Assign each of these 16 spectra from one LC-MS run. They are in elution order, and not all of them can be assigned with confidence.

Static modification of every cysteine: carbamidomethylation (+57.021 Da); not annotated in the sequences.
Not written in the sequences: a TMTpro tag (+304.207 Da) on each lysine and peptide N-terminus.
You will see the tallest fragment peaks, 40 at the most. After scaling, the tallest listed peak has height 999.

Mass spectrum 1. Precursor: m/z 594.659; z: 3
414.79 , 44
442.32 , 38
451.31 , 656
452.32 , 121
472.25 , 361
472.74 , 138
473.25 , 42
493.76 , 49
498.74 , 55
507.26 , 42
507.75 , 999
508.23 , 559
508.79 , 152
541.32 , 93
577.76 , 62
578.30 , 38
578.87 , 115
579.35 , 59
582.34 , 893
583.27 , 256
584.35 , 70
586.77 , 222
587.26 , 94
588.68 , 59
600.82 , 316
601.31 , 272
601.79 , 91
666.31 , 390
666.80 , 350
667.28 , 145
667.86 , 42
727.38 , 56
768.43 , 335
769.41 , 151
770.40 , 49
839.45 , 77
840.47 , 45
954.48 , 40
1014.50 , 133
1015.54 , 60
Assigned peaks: b6++ (507.75); y2+ (582.34); y1+ (451.31); b8++ (666.31); b5++ (472.25); y3+ (768.43); b7++ (600.82); y2+ isotope (583.27); y3+ isotope (769.41); b6+ (1014.50); y1+ isotope (452.32); b2+ (541.32); y4+ (839.45); b6+ isotope (1015.54); p-H2O+++ (588.68); b3+ (727.38); b6-H2O++ (498.74); y4+ isotope (840.47); b4++ (414.79); y5+ (954.48); b1+ (442.32)
Top hit: HVWTDAWMK
P(correct): 0.99
Chemical formula: C71[13C]14H126N16[15N]4O19S
Calculated monoisotopic mass: 1780.9580 Da
Bond coverage: 8 of 8
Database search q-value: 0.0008
Order not fixed by the main ion series: none

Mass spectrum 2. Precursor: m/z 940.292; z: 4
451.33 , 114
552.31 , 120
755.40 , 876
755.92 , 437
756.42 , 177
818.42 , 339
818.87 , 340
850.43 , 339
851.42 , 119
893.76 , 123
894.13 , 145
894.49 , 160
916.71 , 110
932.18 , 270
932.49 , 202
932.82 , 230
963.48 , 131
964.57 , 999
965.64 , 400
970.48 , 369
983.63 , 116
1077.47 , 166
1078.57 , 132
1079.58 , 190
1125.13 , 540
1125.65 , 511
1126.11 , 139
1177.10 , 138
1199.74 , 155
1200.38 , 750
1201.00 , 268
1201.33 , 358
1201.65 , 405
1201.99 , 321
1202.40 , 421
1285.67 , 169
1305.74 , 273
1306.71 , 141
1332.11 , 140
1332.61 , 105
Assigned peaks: y6+ (964.57); b8++ (755.40); y15++ (1125.13); y6+ isotope (965.64); y18+++ (970.48); b5+ (850.43); b14+++ (818.42); y9+ (1305.74); b17+++ or y17+++ (932.49); y7+ (1079.58); b7+ (1077.47); b16+++ (894.13); y9+ isotope (1306.71); b7+ isotope (1078.57); b6+ (963.48); y2+ (552.31); b5+ isotope (851.42); y1+ (451.33)
Top hit: EAVMDINKPGPLFKPEN[Deamidated]GLLETK
P(correct): 0.85
Chemical formula: C146[13C]28H285N31[15N]8O48S
Calculated monoisotopic mass: 3757.1482 Da
Bond coverage: 9 of 22
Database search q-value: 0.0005
Order not fixed by the main ion series: E1-D5, P9-K14, P15-E16, G18-E21

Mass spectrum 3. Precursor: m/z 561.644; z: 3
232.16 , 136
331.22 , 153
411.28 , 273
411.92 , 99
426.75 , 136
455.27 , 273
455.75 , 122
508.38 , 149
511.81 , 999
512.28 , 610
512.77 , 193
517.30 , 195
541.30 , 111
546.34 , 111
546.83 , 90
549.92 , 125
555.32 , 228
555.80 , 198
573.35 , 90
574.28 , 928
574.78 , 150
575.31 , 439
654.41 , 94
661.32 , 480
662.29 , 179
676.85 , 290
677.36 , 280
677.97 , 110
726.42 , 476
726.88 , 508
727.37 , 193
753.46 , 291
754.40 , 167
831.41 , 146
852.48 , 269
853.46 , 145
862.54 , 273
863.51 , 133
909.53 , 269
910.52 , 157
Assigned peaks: b6++ (511.81); y6+ (574.28); b11++ (726.88); y7+ (661.32); b3+ (753.46); b10++ (676.85); b4+ (852.48); b5+ (909.53); b7++ (555.32); y5+ (517.30); y7+ isotope (662.29); b3+ isotope (754.40); b5+ isotope (910.52); y3+ (331.22); y9+ (831.41); b4+ isotope (853.46); y2+ (232.16); b7-H2O++ (546.34); b2+ (654.41)
Top hit: WYVVGLSGN[Deamidated]AVGR
P(correct): 0.90
Chemical formula: C71[13C]7H120N18[15N]2O21
Calculated monoisotopic mass: 1681.9112 Da
Bond coverage: 9 of 12
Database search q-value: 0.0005
Order not fixed by the main ion series: W1-Y2, N9-A10, G12-R13

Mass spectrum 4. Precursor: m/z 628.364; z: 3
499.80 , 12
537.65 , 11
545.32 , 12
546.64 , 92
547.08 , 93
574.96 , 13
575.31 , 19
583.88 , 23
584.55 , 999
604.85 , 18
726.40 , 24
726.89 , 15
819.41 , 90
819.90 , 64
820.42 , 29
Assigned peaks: b8++ (819.41); b7++ (726.40)
Top hit: KTCPIDQWIL via the M+1 peak
P(correct): 0.85
Chemical formula: C74[13C]14H142N16[15N]4O22S
Calculated monoisotopic mass: 1881.0679 Da
Bond coverage: 2 of 9
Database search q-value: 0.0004
Order not fixed by the main ion series: K1-Q7

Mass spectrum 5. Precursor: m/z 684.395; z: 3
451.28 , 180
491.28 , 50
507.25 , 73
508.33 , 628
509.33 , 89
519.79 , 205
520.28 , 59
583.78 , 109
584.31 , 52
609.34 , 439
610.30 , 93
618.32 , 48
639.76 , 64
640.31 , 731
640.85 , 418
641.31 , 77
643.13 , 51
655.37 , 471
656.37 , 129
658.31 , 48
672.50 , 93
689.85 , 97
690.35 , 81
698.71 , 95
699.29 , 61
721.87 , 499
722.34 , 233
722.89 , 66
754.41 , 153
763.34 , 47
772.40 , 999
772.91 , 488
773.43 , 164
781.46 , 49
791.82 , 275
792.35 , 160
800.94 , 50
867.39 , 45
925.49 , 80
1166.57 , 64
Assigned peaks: y4+ (772.40); b9++ (640.31); y2+ (508.33); b10++ (721.87); b11++ (772.91); y3+ (609.34); b12-H2O++ (791.82); b7++ (519.79); y1+ (451.28); y4-H2O+ (754.41); b8++ (583.78); y3+ isotope (610.30); y2+ isotope (509.33); b6+ (925.49); y6++ (507.25); b8+ (1166.57); b12++ (800.94); y2-NH3+ (491.28); b11-H2O++ (763.34)
Top hit: ISGSFELQLYTGK
P(correct): 0.99
Chemical formula: C82[13C]14H153N17[15N]4O27
Calculated monoisotopic mass: 2050.1596 Da
Bond coverage: 7 of 12
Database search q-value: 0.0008
Order not fixed by the main ion series: I1-E6

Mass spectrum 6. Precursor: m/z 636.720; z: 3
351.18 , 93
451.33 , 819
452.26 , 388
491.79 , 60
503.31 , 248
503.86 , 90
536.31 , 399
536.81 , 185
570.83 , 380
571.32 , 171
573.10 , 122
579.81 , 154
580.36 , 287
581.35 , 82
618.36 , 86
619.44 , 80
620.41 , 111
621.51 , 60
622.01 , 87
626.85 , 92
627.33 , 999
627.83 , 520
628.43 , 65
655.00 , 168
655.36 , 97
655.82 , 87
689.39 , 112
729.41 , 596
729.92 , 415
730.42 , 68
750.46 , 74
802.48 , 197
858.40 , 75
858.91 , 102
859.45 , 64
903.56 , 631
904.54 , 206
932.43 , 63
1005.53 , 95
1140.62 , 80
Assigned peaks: b10-H2O++ (627.33); y1+ (451.33); b6+ (903.56); b11++ (729.41); b8++ (536.31); b9-H2O++ (570.83); y6++ (503.31); b6+ isotope (904.54); b5+ (802.48); b9++ (579.81); b4+ (689.39); y2-NH3+ (620.41); y6+ (1005.53); b9-H2O+ (1140.62); y3+ (750.46); b7-H2O++ (491.79); y2-NH3+ isotope (621.51)
Top hit: DGLVLTPASLWK
P(correct): 0.90
Chemical formula: C77[13C]14H148N16[15N]4O23
Calculated monoisotopic mass: 1907.1377 Da
Bond coverage: 6 of 11
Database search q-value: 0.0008
Order not fixed by the main ion series: D1-V4, P7-A8, L10-W11

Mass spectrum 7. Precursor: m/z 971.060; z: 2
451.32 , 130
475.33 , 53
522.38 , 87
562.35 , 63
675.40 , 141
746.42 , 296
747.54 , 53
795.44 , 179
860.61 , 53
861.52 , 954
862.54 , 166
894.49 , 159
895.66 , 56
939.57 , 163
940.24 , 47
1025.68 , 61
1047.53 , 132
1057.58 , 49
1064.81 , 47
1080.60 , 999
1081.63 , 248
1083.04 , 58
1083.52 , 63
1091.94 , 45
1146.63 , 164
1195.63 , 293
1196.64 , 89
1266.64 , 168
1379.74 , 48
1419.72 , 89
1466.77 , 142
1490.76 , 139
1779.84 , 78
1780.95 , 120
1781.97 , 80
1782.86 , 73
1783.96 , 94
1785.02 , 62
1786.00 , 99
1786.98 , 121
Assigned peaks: y6+ (1080.60); b6+ (861.52); b5+ (746.42); y7+ (1195.63); y6+ isotope (1081.63); y4+ (795.44); y8+ (1266.64); b6+ isotope (862.54); b8+ (1146.63); y5+ (894.49); y10+ (1466.77); b4+ (675.40); b11+ (1490.76); b7+ (1047.53); y1+ (451.32); b10+ (1419.72); y7+ isotope (1196.64); y2+ (522.38); b3+ (562.35); y5+ isotope (895.66); b2+ (475.33); b5+ isotope (747.54); y9+ (1379.74)
Top hit: GISLAN[Deamidated]WVCLAK
P(correct): 0.98
Chemical formula: C76[13C]14H147N17[15N]4O23S
Calculated monoisotopic mass: 1940.1051 Da
Bond coverage: 9 of 11
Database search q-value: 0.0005
Order not fixed by the main ion series: G1-I2, C9-L10

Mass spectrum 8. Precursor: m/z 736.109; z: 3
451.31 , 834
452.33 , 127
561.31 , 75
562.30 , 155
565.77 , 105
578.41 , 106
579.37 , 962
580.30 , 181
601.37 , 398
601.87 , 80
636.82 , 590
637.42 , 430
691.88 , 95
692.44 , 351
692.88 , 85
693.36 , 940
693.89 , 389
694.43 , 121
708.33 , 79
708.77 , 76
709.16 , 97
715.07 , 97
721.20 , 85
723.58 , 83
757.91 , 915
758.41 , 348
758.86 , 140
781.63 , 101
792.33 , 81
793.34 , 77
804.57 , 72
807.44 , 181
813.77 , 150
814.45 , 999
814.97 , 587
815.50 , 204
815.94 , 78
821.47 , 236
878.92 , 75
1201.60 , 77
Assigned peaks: b12++ (814.45); y2+ (579.37); b10++ (693.36); b11++ (757.91); y1+ (451.31); b9++ (636.82); b8++ (601.37); y3+ (692.44); y4+ (821.47); b4+ (807.44); y2+ isotope (580.30); y2-NH3+ (562.30); b7++ (565.77); y10-NH3++ or y10-H2O++ (691.88); b8+ (1201.60); b13++ (878.92); y2-H2O+ (561.31); y4-NH3+ (804.57)
Top hit: M[Oxidation]NQLPLLAAIEIQK
P(correct): 0.99
Chemical formula: C87[13C]14H174N20[15N]4O27S
Calculated monoisotopic mass: 2205.3052 Da
Bond coverage: 8 of 13
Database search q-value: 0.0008
Order not fixed by the main ion series: M1-L4, P5-L7

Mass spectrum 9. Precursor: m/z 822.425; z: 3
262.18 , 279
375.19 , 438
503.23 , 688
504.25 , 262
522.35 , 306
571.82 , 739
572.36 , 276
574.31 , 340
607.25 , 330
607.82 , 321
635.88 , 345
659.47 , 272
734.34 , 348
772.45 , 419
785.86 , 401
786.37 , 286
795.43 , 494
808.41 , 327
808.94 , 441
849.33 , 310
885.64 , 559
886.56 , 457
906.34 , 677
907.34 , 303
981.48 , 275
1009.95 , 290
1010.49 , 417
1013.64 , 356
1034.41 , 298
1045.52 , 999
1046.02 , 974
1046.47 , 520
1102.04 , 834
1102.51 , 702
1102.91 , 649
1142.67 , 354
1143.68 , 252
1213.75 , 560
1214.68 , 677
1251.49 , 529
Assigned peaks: b17++ (1045.52); b18++ (1102.04); y5+ (503.23); y9+ (906.34); b8+ (1213.75); b5+ (885.64); y12+ (1251.49); y3+ (375.19); b4+ (772.45); b16++ (1010.49); b6+ (1013.64); b7+ (1142.67); y7+ (734.34); y6+ (574.31); b12++ (808.41); y8+ (849.33); y9+ isotope (907.34); y10+ (1034.41); y2+ (262.18); b15++ (981.48); b3+ (659.47); y5+ isotope (504.25); b7+ isotope (1143.68)
Top hit: LLQLLQEAGCQGDCAGALSR via the M+1 peak
P(correct): 0.99
Chemical formula: C96[13C]7H175N29[15N]2O34S2
Calculated monoisotopic mass: 2463.2535 Da
Bond coverage: 15 of 19
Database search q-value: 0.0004
Order not fixed by the main ion series: L1-Q3, G9-C10, S19-R20

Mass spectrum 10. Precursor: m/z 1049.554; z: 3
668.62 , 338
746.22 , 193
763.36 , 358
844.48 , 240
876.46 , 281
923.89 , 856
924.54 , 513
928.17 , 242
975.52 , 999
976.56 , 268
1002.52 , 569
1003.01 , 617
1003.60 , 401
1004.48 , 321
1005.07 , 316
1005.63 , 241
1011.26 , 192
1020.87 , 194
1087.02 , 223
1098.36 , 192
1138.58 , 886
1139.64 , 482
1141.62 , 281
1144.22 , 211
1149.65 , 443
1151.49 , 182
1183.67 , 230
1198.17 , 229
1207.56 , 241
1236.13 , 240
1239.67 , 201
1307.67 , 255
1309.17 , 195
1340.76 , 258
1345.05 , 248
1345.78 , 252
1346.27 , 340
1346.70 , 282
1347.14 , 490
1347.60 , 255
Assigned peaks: b6+ (975.52); b7+ (1138.58); b7+ isotope (1139.64); y9+ (1149.65); b4+ (763.36); b10-NH3+ (1346.70); b5+ (876.46); b6+ isotope (976.56); y11+ (1307.67); b10-H2O+ (1345.78); b20-NH3++ or b20-H2O++ (1236.13); y6+ (844.48); y22-H2O++ (1239.67); b21++ (1309.17); b19++ (1151.49)
Top hit: GCQLLVYPGAFNLTTGPAHWELLQR via the M+1 peak
P(correct): 0.85
Chemical formula: C138[13C]7H222N36[15N]2O38S
Calculated monoisotopic mass: 3144.6504 Da
Bond coverage: 8 of 24
Order not fixed by the main ion series: G1-L4, P8-T14, T15-G16, P17-H19, W20-E21, L22-R25

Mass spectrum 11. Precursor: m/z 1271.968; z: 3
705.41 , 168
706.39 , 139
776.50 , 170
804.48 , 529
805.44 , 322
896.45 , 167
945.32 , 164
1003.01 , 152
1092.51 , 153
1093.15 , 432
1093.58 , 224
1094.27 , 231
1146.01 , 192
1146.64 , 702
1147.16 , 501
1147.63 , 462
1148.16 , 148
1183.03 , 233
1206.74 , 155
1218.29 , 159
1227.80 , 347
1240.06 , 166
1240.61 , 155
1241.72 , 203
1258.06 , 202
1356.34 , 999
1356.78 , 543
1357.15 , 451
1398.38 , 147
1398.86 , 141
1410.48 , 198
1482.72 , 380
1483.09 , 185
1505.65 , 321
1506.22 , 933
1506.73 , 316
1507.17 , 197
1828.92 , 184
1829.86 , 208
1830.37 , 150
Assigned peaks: b5+ (804.48); b5+ isotope (805.44); y22++ (1505.65); a5+ (776.50); b4+ (705.41); y5+ (896.45)
Top hit: LVMGVPWYGYDYTCLNLSEDHVCTIAK via the M+1 peak
P(correct): 0.40
Other candidates: LVMGVPWYGYDYTCLN[Deamidated]LSEDHVCTIAK, probability 0.15
Either deamidation, or the instrument picked a heavier isotope.

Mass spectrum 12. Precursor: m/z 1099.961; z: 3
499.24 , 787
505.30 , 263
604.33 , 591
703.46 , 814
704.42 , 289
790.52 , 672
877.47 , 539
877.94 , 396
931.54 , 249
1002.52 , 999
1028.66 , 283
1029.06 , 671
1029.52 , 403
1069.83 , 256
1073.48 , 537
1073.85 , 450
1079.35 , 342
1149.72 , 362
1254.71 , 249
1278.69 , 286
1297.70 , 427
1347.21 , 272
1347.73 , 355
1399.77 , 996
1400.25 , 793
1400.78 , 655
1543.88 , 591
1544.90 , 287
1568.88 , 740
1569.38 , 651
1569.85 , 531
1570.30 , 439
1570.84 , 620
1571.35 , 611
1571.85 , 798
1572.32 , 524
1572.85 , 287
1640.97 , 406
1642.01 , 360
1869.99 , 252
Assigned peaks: b7+ or y6+ (1002.52); b20++ (1399.77); b4+ (703.46); y4+ (499.24); b5+ (790.52); b3+ (604.33); b12+ (1543.88); y12++ (877.47); y20++ (1297.70); y11+ (1640.97); y7+ (1149.72); y11+ isotope (1642.01); y21++ (1347.73); b4+ isotope (704.42); b12+ isotope (1544.90); y8+ (1278.69); b2+ (505.30); y5+ (931.54)
Top hit: TVVVSPDIVTIDLNTFEFAKPVQR via the M+1 peak
P(correct): 0.80
Other candidates: TVVVSPDIVTIDLN[Deamidated]TFEFAKPVQR, probability 0.05
Either deamidation, or the instrument picked a heavier isotope.

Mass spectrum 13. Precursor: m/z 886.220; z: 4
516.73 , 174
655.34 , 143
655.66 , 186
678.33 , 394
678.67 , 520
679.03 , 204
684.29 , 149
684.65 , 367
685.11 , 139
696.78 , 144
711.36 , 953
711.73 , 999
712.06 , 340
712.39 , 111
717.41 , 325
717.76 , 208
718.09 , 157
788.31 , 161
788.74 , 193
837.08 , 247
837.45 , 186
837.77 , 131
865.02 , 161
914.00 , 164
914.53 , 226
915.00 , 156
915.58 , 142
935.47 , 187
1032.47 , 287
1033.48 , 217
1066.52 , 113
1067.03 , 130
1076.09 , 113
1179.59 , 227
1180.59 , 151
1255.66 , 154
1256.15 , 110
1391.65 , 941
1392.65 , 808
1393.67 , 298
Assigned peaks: y13+ (1391.65); y13+ isotope (1392.65); b16+++ (684.65); b17+++ (717.41); y10+ (1032.47); y11+ (1179.59); y10+ isotope (1033.48); y9+ (935.47); b20+++ (837.45); b15+++ (655.66); y10++ (516.73); b14++ (914.00); b19+++ (788.31); b20++ (1255.66); y11+ isotope (1180.59); b17-H2O++ (1066.52); b17++ (1076.09)
Top hit: GVLLLDHDGGFWLVHSVPDFPPLASSAAYR via the M+1 peak
P(correct): 0.90
Chemical formula: C160[13C]7H247N39[15N]2O44
Calculated monoisotopic mass: 3539.8526 Da
Bond coverage: 7 of 29
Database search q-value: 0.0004
Order not fixed by the main ion series: G1-V14, P18-D19, P22-R30

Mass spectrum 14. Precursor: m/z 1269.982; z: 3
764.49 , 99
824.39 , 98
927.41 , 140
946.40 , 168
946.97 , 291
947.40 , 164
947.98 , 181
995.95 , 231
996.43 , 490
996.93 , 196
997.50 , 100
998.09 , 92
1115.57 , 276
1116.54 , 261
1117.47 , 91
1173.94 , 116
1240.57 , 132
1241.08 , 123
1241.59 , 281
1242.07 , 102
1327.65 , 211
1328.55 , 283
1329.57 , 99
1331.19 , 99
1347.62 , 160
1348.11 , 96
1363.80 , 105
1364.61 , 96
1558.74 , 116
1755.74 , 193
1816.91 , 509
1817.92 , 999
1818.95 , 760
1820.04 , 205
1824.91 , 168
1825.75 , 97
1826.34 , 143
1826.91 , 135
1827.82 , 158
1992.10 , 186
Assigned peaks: y12+ (1816.91); b16++ (996.43); b7+ (1115.57); b9+ (1327.65); b15++ (946.40); b22++ (1347.62); y5+ (927.41); y19++ (1240.57); y8+ (1363.80); y4+ (764.49); b4+ (824.39); y8+ isotope (1364.61)
Top hit: YLNEYGAPDAGGLEHVPLGWSYWYALEK via the M+1 peak
P(correct): 0.85
Chemical formula: C168[13C]14H258N36[15N]4O49
Calculated monoisotopic mass: 3805.9277 Da
Bond coverage: 9 of 27
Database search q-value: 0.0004
Order not fixed by the main ion series: Y1-E4, Y5-A7, P8-D9, A10-H15, P17-W20, S21-Y22, A25-K28

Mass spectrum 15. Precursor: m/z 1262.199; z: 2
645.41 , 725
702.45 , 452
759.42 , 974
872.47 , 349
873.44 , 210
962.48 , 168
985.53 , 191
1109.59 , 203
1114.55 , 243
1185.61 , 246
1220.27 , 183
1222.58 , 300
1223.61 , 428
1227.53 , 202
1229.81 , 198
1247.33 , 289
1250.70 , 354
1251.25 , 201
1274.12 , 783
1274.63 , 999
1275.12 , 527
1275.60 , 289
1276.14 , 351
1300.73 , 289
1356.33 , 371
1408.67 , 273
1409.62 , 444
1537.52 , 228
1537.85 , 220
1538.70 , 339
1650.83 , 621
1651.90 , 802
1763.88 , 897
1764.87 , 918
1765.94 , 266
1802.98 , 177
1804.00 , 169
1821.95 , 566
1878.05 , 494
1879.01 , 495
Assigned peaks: y5+ (759.42); b12+ isotope (1764.87); b12+ (1763.88); y3+ (645.41); b11+ (1650.83); b14+ isotope (1879.01); b14+ (1878.05); y4+ (702.45); y6+ (872.47); b8+ (1222.58); y9+ (1300.73); b9+ (1408.67); y8+ (1114.55); b10+ (1537.85); y6+ isotope (873.44); b7+ (1109.59); y7+ (985.53); y13+ (1802.98); y13+ isotope (1804.00); b6+ (962.48)
Top hit: VSNDNQFLWELIGGPPK via the M+1 peak
P(correct): 0.99
Chemical formula: C104[13C]14H182N24[15N]4O32
Calculated monoisotopic mass: 2521.3826 Da
Bond coverage: 10 of 16
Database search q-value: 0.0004
Order not fixed by the main ion series: V1-D4, N5-Q6, P15-K17

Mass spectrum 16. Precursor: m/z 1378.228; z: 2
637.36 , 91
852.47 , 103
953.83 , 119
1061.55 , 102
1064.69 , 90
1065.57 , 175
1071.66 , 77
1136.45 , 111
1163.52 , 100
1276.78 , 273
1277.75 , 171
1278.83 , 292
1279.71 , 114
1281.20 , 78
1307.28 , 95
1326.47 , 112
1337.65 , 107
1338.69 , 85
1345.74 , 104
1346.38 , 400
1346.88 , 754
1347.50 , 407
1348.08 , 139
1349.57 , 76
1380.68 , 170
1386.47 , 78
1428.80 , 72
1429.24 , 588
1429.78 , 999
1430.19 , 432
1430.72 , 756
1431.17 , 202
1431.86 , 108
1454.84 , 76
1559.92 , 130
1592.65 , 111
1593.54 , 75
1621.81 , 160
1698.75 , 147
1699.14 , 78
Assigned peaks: b9+ (1278.83); b9+ isotope (1279.71); y11+ (1592.65); b5+ (852.47); b8+ (1163.52); b7+ (1064.69); y11+ isotope (1593.54)
Top hit: ALFTDLVVDVQDTFM[Oxidation]SAMK
P(correct): 0.35
Other candidates: ALFTDLVVDVQDTFMSAM[Oxidation]K, probability 0.20
Positional isomers that this scan does not fully resolve.

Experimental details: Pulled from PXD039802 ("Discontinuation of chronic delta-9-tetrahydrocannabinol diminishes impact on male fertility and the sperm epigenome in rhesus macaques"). Sample species: Macaca mulatta. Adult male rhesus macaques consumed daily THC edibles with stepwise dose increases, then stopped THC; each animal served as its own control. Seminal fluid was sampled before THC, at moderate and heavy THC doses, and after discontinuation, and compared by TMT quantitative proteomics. Sample details: run type: fraction series; material: seminal fluid; mixed conditions: pre-THC, moderate THC, heavy THC and post-discontinuation samples plus pooled reference. For digestion, trypsin was used. Data acquired on Orbitrap Fusion. Low-resolution MS/MS; allow 0.5 m/z on fragment masses.